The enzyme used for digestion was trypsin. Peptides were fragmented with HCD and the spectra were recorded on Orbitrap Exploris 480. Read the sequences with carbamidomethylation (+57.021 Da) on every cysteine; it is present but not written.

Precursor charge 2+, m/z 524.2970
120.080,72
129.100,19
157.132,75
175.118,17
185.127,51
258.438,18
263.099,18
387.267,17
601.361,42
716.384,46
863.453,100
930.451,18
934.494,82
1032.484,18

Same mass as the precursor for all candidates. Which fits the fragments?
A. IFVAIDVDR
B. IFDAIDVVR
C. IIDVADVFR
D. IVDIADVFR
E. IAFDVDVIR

Answer: E
Matched b and y fragment ions: 2 for A, 3 for B, 2 for C, 2 for D and 7 for E.

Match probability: 99%
Peaks accounted for:
F immonium: 120.080
a2+: 157.132
y1+: 175.118
b2+: 185.127
FD internal: 263.099
y3+: 387.267
y5+: 601.361
y6+: 716.384
y7+: 863.453
y8+: 934.494